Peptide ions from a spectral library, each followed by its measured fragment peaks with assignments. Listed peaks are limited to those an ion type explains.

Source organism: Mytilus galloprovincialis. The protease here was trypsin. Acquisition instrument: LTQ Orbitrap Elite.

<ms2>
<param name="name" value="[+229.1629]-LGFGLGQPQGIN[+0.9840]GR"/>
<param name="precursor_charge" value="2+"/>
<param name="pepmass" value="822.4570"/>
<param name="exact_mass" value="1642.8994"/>
<mz>120.081 158.092 175.119 215.114 230.170 232.140 283.140 315.260 329.157 330.141 343.254 347.168 396.224 400.276 500.244 511.252 519.349 547.344 604.364 689.454 717.449 725.355 742.386 774.471 874.531 902.530 927.459 1097.578 1184.662 1301.657</mz>
<intensity>6 9 19 11 76 100 13 19 2 11 13 30 6 13 3 6 16 14 33 12 24 6 21 23 30 63 9 14 4 34</intensity>
<label>"imm. F" "y1-NH3" "y1" "y2-NH3" "intact tag" "y2" "internal GQP" "a1" "y3-H2O" "y3-NH3" "b1" "y3" "internal LGQP" "b2" "y5-NH3" "internal PQGIN[+0.9840]" "a3" "b3" "b4" "a5" "b5" "y7-NH3" "y7" "b6" "a7" "b7" "y9" "y11" "b10" "y13"</label>
</ms2>
ID confidence: 99%

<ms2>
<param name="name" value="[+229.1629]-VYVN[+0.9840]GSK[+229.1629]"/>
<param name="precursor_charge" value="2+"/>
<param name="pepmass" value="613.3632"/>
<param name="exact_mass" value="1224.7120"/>
<mz>136.076 230.171 301.244 329.239 376.275 463.307 492.301 520.328 635.357 706.396 734.421 763.423 897.487</mz>
<intensity>11 100 15 25 10 15 21 41 30 25 8 7 22</intensity>
<label>"imm. Y" "intact tag" "a1" "b1" "y1" "y2" "b2" "y3" "y4" "b4" "y5" "b5" "y6"</label>
</ms2>
ID confidence: 99%

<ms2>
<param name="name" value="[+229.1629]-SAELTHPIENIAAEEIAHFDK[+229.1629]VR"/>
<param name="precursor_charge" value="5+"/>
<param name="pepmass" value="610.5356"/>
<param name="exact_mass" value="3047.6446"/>
<mz>102.055 110.071 175.119 230.171 340.189 454.230 517.281 602.370 604.328 630.364 631.444 661.350 713.402 731.414 840.476 850.461 868.471 876.506 893.534 1030.594 1101.633 1102.627</mz>
<intensity>24 63 21 21 14 23 27 10 7 39 14 7 27 100 21 17 90 10 15 28 14 17</intensity>
<label>"imm. E" "imm. H" "y1" "intact tag" "internal PIE" "internal PIEN" "b3" "a4" "b9²⁺" "b4" "y3" "b10²⁺" "b5-H2O" "b5" "a6" "b6-H2O" "b6" "y5-NH3" "y5" "y6" "y7" "y7 iso1"</label>
</ms2>
ID confidence: 99%

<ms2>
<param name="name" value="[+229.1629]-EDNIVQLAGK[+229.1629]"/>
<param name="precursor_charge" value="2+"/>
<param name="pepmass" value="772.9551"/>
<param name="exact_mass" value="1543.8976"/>
<mz>200.140 228.135 230.078 230.171 331.218 359.213 376.275 433.297 474.241 504.335 560.289 571.256 588.283 617.418 673.372 683.361 701.368 728.452 745.477 800.436 844.547 900.497 911.465 928.495 957.630 1024.545 1041.575 1071.667 1112.609 1186.689</mz>
<intensity>6 7 9 100 12 22 19 38 57 40 14 6 85 35 74 5 92 18 48 75 47 12 8 93 11 8 37 11 16 10</intensity>
<label>"internal NI-CO" "internal NI" "internal DN" "intact tag" "a1" "b1" "y1" "y2" "b2" "y3" "a3" "b3-NH3" "b3" "y4" "a4" "b4-H2O" "b4" "y5-NH3" "y5" "b5" "y6" "a6" "b6-NH3" "b6" "y7" "b7-NH3" "b7" "y8" "b8" "y9"</label>
</ms2>
ID confidence: 99%

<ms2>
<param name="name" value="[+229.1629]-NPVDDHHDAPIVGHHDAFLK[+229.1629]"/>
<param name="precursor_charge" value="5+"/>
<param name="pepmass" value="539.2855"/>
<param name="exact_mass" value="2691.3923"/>
<mz>110.071 120.081 167.092 183.149 195.087 211.144 230.170 247.129 253.092 275.124 294.155 316.217 324.130 332.146 344.212 368.120 376.275 390.152 421.181 441.266 447.172 461.187 471.198 489.358 504.291 505.178 571.259 636.426 655.359 707.464 770.386 822.491 879.450 907.444 959.549 1159.526 1230.570</mz>
<intensity>83 52 5 9 6 4 20 2 29 5 7 3 10 3 46 2 100 9 2 2 7 4 3 51 3 6 2 22 17 24 55 33 7 40 18 19 13</intensity>
<label>"imm. H" "imm. F" "internal GH-CO" "internal PI-CO" "internal GH" "internal PI" "intact tag" "internal HH-CO" "internal DH" "internal HH" "internal VGH" "a1" "internal HDA" "internal GHH" "b1" "internal DDH" "y1" "internal DHH" "internal HDAP" "b2" "internal GHHD" "internal HHDA" "internal HDAF" "y2" "internal PIVGH" "internal DDHH" "b8-H2O²⁺" "y3" "b4" "y4" "b5" "y5" "a6" "b6" "y6" "b8" "b9"</label>
</ms2>
ID confidence: 99%